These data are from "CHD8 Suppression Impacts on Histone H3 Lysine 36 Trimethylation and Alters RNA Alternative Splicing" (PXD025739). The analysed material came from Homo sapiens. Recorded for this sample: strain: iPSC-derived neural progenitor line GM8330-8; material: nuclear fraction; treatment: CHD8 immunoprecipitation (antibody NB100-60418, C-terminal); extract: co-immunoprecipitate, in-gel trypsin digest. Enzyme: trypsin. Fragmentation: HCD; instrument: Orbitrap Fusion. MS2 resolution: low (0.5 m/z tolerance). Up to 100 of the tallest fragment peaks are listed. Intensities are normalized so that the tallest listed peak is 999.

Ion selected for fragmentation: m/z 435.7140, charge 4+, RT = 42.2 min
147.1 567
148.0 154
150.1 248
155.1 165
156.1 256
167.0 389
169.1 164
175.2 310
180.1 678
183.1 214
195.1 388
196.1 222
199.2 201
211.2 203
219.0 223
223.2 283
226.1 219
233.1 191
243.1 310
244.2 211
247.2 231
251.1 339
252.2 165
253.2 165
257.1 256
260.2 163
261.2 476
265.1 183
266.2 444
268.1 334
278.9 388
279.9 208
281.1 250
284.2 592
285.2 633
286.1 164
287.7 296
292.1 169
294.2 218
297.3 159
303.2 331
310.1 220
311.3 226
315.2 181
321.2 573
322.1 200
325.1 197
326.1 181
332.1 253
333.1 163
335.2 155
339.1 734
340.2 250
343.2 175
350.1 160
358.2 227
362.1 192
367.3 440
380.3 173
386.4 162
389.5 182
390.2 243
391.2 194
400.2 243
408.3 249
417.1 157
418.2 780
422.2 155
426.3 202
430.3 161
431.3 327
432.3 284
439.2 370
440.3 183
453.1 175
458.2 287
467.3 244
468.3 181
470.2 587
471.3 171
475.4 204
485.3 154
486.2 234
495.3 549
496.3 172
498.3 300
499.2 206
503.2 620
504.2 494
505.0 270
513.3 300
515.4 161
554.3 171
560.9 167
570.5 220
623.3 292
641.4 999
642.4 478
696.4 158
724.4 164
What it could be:
1. LM[+15.9949]ANGVMGDGHPLFHK, very high, 98%
Modifications: oxidation on M2 | Chemical formula: C76H118N22O21S2 | Calculated monoisotopic mass: 1738.8283 Da | Precursor mass error: -0.8 ppm | Intensity explained: 18% | Bond coverage: 7 of 15 | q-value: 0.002
Peak annotations: 147.1 -> y1, 261.2 -> b2, 266.2 -> y2-H2O, 284.2 -> y2, 332.1 -> b3, 431.3 -> y3, 485.3 -> b5-H2O, 486.2 -> b5-NH3, 503.2 -> b5, 641.4 -> y5, 642.4 -> y5 M+1